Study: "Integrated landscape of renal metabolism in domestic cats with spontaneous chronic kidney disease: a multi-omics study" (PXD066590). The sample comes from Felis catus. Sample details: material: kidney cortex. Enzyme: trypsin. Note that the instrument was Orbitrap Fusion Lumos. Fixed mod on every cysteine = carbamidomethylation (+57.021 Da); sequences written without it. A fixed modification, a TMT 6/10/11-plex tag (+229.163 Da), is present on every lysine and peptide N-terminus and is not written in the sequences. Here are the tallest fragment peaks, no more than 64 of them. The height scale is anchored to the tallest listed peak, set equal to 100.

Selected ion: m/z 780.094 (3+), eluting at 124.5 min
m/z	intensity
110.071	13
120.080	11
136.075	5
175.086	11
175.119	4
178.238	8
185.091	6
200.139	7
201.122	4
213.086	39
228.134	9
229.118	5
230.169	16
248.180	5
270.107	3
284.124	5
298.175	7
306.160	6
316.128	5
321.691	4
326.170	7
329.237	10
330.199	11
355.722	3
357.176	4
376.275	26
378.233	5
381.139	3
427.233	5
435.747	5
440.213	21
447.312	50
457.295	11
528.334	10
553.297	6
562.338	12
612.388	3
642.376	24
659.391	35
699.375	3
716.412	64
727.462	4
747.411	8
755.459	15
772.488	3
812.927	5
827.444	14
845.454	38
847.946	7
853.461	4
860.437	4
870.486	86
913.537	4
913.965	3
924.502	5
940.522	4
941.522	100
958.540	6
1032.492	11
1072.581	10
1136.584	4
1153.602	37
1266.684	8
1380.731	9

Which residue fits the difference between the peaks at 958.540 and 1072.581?
Gap 114.041: asparagine (N), residue mass 114.043.

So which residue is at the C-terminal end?
Lysine, written K.

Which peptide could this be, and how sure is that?
VQANLDAPDINIEGPDAK, confident, 99%

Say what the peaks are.
941.522 b7, 870.486 b6, 716.412 y5, 447.312 y2, 213.086 int(PD), 845.454 y6, 1153.602 b9, 659.391 y4, 376.275 y1, 642.376 b4, 440.213 int(PDIN), 230.169 cleaved tag, 755.459 b5, 827.444 y6-18, 562.338 y3, 330.199 y4^2+, 457.295 b2, 329.237 b1, 528.334 b3, 1072.581 y8, 1380.731 b11, 228.134 int(NL), 1266.684 b10, 326.170 int(PDI), 200.139 int(NL-28), 185.091 int(PD-28), 958.540 y7, 553.297 int(PDINI), 229.118 int(LD), 924.502 b7-17, 284.124 int(DAP), 727.462 a5, 201.122 int(LD-28), 853.461 b6-17, 940.522 y7-18, 1136.584 b9-17, 357.176 int(NIE), 699.375 y11^2+, 270.107 int(GPD)

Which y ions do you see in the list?
y1, y2, y3, y4, y5, y6, y7, y8 and y11.

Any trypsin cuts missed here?
Count: 0.